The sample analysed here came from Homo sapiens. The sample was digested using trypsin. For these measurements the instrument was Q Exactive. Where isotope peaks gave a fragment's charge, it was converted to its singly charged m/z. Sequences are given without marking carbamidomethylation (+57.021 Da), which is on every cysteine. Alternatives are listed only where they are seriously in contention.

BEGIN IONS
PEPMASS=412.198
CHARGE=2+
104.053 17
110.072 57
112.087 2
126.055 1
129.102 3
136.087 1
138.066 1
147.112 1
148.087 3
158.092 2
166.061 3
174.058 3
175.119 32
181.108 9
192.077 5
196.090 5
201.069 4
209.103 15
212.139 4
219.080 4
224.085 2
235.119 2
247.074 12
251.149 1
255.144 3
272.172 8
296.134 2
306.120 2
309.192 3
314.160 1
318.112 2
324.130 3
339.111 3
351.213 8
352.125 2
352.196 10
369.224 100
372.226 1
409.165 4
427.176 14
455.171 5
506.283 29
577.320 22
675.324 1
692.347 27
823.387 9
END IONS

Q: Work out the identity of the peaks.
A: 104.053 -> imm(M) | 110.072 -> imm(H) | 112.087 -> imm(R-NH3) | 158.092 -> y1-NH3 | 175.119 -> y1 | 181.108 -> AH-CO internal | 209.103 -> AH internal | 219.080 -> a2 | 235.119 -> HP internal | 247.074 -> b2 | 255.144 -> y2-NH3 | 272.172 -> y2 | 318.112 -> b3 | 324.130 -> DAH internal | 351.213 -> y3-H2O | 352.196 -> y3-NH3 | 369.224 -> y3 | 427.176 -> a4 | 455.171 -> b4 | 506.283 -> y4 | 577.320 -> y5 | 675.324 -> y6-NH3 | 692.347 -> y6 | 823.387 -> precursor

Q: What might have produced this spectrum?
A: MDAHPPR (prob. 0.99)